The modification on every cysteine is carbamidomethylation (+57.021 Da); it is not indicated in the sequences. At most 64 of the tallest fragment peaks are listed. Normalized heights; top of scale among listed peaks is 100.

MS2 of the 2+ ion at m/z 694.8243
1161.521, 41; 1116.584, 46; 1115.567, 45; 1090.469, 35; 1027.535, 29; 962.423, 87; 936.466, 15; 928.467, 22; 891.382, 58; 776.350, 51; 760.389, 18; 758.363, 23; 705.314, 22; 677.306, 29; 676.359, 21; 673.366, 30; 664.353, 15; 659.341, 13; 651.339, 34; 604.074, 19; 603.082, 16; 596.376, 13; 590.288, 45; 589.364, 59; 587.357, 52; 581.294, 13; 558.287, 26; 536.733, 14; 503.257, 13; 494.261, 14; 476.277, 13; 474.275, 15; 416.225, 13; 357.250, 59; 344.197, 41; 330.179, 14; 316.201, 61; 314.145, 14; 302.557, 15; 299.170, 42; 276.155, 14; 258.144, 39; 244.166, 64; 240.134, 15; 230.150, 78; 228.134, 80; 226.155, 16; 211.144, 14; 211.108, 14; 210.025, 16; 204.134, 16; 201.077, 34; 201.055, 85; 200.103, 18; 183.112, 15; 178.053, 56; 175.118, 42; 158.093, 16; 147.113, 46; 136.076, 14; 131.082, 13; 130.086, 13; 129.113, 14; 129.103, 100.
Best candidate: INAQADADSSGPSR
Probability correct: 99%
Calculated monoisotopic mass: 1387.6328 Da
Matched intensity: 30%
Bond coverage: 10 of 13
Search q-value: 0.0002
Observed mass: 1387.634 Da
Marked peaks: imm(R) = 129.11, y1-NH3 = 158.09, y1 = 175.12, b2-NH3 = 211.11, b2 = 228.13, b3 = 299.17, int. NAQ = 314.15, y4 = 416.23, y5 = 503.26, y11-H2O 2+ = 536.73, y6 = 590.29, y7 = 705.31, y8 = 776.35, y9 = 891.38, y10 = 962.42, y11 = 1090.47, y12 = 1161.52

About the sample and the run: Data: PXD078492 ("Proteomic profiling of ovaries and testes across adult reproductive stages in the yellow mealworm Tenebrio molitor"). Taxon: Tenebrio molitor. enzyme=trypsin. Which instrument and fragmentation? Q Exactive HF and HCD.